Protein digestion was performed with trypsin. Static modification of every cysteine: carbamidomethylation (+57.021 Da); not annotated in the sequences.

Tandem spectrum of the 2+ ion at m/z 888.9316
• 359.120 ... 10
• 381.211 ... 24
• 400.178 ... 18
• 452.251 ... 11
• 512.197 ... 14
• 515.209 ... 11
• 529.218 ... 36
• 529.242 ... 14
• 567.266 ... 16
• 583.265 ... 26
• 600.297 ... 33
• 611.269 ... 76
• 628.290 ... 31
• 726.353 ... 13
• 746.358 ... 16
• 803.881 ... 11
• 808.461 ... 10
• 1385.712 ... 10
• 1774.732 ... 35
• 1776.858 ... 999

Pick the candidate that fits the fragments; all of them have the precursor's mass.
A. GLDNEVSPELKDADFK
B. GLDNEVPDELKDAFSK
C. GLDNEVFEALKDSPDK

B = GLDNEVPDELKDAFSK. Matched b and y ions by option: 5 for A, 9 for B and 5 for C.

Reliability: 0.99
Annotated peaks:
1776.86: prec
611.27: b6-NH3
529.22: b5
600.30: a6
628.29: b6
381.21: y3
400.18: b4
567.27: y5
746.36: y13(2+)
512.20: b5-NH3
452.25: y4
803.88: y14(2+)
808.46: y7